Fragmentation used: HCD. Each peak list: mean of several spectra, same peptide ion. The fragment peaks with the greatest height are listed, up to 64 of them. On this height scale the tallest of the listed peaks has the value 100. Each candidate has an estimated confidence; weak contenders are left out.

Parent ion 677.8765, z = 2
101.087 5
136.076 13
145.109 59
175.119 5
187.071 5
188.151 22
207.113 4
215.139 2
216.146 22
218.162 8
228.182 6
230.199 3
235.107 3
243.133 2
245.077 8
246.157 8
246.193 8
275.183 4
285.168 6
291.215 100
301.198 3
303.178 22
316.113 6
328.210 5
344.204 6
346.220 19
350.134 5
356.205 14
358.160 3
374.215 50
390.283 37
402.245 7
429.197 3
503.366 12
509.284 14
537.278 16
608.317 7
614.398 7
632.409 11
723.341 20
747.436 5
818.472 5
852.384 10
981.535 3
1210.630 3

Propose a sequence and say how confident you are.
[+144.1021]-ASAYADELVK[+144.1021]
How sure: confident, 99%

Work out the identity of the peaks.
136.076 -> imm Y; 145.109 -> whole tag; 187.071 -> internal AD; 188.151 -> a(1); 207.113 -> internal AY-CO; 215.139 -> internal EL-CO; 216.146 -> b(1); 235.107 -> internal AY; 243.133 -> internal EL; 245.077 -> internal DE; 275.183 -> a(2); 285.168 -> b(2)-H2O; 291.215 -> y(1); 303.178 -> b(2); 316.113 -> internal ADE; 346.220 -> a(3); 350.134 -> internal YAD; 356.205 -> b(3)-H2O; 358.160 -> internal DEL; 374.215 -> b(3); 390.283 -> y(2); 429.197 -> internal ADEL; 503.366 -> y(3); 509.284 -> a(4); 537.278 -> b(4); 608.317 -> b(5); 614.398 -> y(4)-H2O; 632.409 -> y(4); 723.341 -> b(6); 747.436 -> y(5); 818.472 -> y(6); 852.384 -> b(7); 981.535 -> y(7)

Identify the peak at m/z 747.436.
At m/z 747.436 the ion is y(5), which denotes the last 5 residues (DELVK), charge 1+.

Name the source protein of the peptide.
Fructose-bisphosphate aldolase 1, chloroplastic (FBA1, Q9SJU4), residues 49 to 58.

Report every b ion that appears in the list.
b1, b2, b3, b4, b5, b6 and b7.